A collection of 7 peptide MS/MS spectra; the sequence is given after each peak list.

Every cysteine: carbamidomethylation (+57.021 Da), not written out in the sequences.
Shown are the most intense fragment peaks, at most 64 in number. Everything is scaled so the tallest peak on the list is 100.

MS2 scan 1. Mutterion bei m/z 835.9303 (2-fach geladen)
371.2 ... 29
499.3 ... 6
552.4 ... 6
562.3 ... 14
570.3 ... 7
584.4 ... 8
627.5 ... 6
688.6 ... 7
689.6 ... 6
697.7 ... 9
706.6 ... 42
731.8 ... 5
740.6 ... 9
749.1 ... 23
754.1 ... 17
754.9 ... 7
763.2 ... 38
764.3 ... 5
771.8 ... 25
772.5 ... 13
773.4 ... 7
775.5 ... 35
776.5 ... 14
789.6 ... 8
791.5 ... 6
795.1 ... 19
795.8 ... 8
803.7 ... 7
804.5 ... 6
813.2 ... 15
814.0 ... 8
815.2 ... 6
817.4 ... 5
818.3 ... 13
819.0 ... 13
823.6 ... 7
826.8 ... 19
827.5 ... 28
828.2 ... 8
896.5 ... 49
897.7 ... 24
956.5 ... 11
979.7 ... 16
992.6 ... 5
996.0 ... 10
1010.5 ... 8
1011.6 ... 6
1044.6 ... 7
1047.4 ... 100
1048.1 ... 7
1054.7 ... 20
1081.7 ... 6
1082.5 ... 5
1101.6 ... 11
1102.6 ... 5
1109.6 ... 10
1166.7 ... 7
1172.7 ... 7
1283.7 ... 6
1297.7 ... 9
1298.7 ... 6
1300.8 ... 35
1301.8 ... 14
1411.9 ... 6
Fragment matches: y_5 at 562.3 | y_7 at 775.5 | y_10 at 1044.6 | y_11 at 1101.6 | y_12 at 1172.7 | y_13 at 1300.8 | b_3 at 371.2 | b_4 at 499.3 | b_5 at 570.3 | b_6 at 627.5 | b_9 at 896.5 | b_10 at 1010.5 | b_11 at 1109.6 | b_12 at 1166.7 | b_13 at 1297.7 | b_14 at 1411.9 | b_15++ at 763.2 | y_13-NH3 at 1283.7 | y_15-H2O++ at 749.1 | b_5-H2O at 552.4 | b_10-H2O at 992.6 | a_11 at 1081.7 | b_14++ or b_7-H2O at 706.6 | precursor-H2O++ at 826.8 | y_7 iso1 at 776.5 | b_9 iso1 at 897.7 | b_10 iso1 at 1011.6 | y_11 iso1 at 1102.6 | b_13 iso1 at 1298.7 | y_13 iso1 at 1301.8
Peptide matches:
1. RVDKAGPGDNVGMNIK	0.99
PTMs: none

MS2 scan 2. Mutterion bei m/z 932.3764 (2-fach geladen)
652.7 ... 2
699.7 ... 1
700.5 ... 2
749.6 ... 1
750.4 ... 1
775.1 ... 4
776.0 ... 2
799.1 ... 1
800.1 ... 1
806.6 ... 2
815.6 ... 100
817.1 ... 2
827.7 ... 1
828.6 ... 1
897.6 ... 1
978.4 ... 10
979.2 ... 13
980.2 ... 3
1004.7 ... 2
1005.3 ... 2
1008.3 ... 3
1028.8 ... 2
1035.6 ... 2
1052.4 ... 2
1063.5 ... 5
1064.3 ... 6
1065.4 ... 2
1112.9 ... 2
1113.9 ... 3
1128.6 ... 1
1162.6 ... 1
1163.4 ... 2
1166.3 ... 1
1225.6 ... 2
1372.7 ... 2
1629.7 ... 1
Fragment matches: y_11 at 1372.7 | y_13++ at 815.6 | y_13-H2O++ at 806.6
Peptide matches:
1. AYPCFCTDEELEAMK	0.90
PTMs: only the fixed ones

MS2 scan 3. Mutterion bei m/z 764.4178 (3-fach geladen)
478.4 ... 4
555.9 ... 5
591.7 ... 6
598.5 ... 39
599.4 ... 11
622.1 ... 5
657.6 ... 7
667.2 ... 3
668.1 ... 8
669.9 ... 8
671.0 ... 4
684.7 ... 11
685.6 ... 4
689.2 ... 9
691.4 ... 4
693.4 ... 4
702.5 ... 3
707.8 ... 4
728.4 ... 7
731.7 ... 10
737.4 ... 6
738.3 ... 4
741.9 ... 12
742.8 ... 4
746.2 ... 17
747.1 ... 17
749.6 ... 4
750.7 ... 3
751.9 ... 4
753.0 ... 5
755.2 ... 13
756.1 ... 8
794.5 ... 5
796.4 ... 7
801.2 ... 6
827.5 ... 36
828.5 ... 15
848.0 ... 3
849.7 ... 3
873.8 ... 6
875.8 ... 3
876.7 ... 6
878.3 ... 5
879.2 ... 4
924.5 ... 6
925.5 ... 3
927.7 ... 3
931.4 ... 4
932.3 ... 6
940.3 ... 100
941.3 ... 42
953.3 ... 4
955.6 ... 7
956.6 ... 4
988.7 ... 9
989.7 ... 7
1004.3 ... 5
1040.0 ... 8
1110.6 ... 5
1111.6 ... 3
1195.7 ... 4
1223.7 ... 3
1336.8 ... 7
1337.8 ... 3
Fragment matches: y_6 at 827.5 | y_7 at 955.6 | y_11++ at 684.7 | y_12++ at 741.9 | y_16++ at 940.3 | y_17++ at 1004.3 | y_18++ at 1040.0 | y_19+++ at 731.7 | b_9 at 924.5 | b_11 at 1110.6 | b_11++ at 555.9 | b_12 at 1223.7 | b_13 at 1336.8 | y_6 iso1 at 828.5 | b_9 iso1 at 925.5 | y_7 iso1 at 956.6 | b_11 iso1 at 1111.6 | b_13 iso1 at 1337.8
Peptide matches:
1. VNAKPEVADADLLKPWQLQR	0.99
PTMs: none

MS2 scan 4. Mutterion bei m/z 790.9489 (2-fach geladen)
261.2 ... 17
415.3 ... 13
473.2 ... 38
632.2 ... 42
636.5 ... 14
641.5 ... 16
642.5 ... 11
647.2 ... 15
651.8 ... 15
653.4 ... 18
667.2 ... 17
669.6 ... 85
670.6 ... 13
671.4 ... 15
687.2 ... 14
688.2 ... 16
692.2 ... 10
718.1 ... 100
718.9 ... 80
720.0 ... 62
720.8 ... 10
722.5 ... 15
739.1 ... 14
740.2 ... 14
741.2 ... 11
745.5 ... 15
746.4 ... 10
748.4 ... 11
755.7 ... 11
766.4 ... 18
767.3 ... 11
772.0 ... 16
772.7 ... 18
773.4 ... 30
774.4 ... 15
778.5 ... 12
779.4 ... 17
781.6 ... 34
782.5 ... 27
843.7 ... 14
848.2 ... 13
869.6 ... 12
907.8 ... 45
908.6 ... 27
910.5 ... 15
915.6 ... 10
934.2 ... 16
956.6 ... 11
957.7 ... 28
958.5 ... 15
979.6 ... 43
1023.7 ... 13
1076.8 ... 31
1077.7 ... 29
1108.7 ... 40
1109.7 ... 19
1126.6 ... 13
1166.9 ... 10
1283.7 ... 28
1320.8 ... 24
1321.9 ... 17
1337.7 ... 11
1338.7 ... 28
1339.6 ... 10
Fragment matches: y_2 at 261.2 | y_4 at 473.2 | y_6 at 669.6 | y_8 at 910.5 | y_9 at 1023.7 | y_14++ at 755.7 | b_7 at 671.4 | b_11 at 1108.7 | b_13 at 1320.8 | b_14++ at 718.1 | y_7-H2O at 779.4 | b_7-H2O at 653.4 | b_8-H2O at 766.4 | precursor-H2O++ at 781.6 | y_6 iso1 at 670.6 | b_8-H2O iso1 at 767.3 | b_11 iso1 at 1109.7 | b_13 iso1 at 1321.9
Peptide matches:
1. ASLASQLLKPVPDNK	0.99
PTMs: none

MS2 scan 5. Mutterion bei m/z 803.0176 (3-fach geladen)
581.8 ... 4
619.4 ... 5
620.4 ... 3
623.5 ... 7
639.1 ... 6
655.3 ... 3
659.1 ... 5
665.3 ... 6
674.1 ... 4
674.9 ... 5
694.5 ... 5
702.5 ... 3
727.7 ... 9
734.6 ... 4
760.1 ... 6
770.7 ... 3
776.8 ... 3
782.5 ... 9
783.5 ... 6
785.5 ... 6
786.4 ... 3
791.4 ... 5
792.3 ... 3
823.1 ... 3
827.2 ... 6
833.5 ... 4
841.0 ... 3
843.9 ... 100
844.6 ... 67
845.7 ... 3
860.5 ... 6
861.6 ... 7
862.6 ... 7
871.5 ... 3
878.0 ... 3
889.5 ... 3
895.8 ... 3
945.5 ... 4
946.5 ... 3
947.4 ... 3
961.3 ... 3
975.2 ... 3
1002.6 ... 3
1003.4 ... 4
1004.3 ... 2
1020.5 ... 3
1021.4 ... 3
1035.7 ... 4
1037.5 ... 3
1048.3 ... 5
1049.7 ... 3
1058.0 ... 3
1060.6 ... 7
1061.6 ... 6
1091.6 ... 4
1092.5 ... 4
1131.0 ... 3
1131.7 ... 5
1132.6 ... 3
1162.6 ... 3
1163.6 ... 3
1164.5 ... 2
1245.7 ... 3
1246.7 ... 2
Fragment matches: y_6 at 619.4 | y_7 at 782.5 | y_8 at 945.5 | y_9 at 1060.6 | y_10 at 1131.7 | y_12 at 1245.7 | b_5 at 655.3 | b_7 at 889.5 | b_8 at 1020.5 | b_9 at 1091.6 | b_10 at 1162.6 | y_8 iso1 at 946.5 | y_9 iso1 at 1061.6 | y_10 iso1 at 1132.6 | b_10 iso1 at 1163.6 | y_12 iso1 at 1246.7
Peptide matches:
1. YESFQSFMAAGGADYYNTSGLK	0.99
PTMs: none

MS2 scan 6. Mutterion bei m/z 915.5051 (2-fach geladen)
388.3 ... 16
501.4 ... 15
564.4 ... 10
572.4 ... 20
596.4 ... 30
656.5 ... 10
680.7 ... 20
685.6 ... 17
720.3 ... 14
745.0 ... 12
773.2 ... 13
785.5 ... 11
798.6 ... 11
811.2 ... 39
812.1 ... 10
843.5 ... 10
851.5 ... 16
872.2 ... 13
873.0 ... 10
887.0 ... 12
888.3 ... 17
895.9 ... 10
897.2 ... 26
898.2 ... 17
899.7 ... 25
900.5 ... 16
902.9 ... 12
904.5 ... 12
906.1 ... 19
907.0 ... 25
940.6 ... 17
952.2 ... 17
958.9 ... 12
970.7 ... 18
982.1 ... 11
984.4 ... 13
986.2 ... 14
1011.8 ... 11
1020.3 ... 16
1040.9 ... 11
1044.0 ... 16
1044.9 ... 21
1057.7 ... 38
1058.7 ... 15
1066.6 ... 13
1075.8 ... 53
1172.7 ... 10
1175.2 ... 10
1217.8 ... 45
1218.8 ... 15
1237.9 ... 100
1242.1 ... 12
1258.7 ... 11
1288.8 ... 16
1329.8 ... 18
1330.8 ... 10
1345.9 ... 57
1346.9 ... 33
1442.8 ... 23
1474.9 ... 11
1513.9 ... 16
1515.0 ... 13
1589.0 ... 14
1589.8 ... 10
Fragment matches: y_4 at 388.3 | y_5 at 501.4 | y_6 at 572.4 | y_7 at 685.6 | y_8 at 798.6 | y_9 at 899.7 | y_10 at 970.7 | y_11 at 1057.7 | y_12 at 1217.8 | y_13 at 1288.8 | y_14 at 1345.9 | y_15 at 1474.9 | y_16 at 1589.0 | b_12 at 1258.7 | b_13 at 1329.8 | b_14 at 1442.8 | b_15 at 1513.9 | b_6-NH3 at 596.4 | b_8-NH3 at 843.5 | y_9 iso1 at 900.5 | y_11 iso1 at 1058.7 | y_12 iso1 at 1218.8 | b_13 iso1 at 1330.8 | y_14 iso1 at 1346.9 | b_15 iso1 at 1515.0 | y_16 iso1 at 1589.8
Peptide matches:
1. KLNEGACSATLLALAGLK	0.99
PTMs: only the fixed ones

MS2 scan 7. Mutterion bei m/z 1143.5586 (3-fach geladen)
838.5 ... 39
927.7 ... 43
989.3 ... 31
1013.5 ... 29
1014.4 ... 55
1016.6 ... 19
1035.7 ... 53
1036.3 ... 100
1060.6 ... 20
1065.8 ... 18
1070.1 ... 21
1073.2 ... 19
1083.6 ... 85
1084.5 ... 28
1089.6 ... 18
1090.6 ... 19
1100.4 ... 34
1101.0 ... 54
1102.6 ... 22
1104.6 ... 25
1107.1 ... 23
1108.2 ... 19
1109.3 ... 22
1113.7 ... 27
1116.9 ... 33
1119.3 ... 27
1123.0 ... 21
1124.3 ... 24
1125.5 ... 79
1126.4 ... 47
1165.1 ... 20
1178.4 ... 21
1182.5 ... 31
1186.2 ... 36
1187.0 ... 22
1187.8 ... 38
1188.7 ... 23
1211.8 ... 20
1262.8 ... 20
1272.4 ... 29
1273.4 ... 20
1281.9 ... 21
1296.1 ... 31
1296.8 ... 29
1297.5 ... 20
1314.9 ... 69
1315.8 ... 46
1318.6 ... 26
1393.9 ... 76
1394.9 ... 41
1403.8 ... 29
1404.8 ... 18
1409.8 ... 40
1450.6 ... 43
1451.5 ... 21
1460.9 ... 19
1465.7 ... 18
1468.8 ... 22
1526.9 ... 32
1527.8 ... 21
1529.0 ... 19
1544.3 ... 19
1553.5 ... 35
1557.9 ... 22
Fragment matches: y_7 at 838.5 | y_9 at 1083.6 | y_10 at 1182.5 | y_13 at 1557.9 | y_16++ at 927.7 | y_19++ at 1070.1 | y_22++ at 1272.4 | y_24++ at 1393.9 | y_25++ at 1450.6 | b_11 at 1403.8 | b_19++ at 1124.3 | b_22++ at 1296.1 | y_9 iso1 at 1084.5 | b_11 iso1 at 1404.8
Peptide matches:
1. DVEWLNEYQLLTAKPAVYLVNMSENDFAR	0.90
PTMs: none

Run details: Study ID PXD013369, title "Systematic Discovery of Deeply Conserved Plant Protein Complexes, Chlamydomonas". In terms of species, the sample is from Chlamydomonas reinhardtii. Experimental condition: run type: fraction series; strain: UTEX 2337 (cell wall-less); material: whole cells; extract: nuclear extract (CelLytic PN kit); method: size exclusion fractionation (BioSep-SEC-s4000), Orbitrap Fusion; fraction: 34. The peptides come from proteins digested with trypsin. The fragment scans are low resolution (about ±0.5 m/z).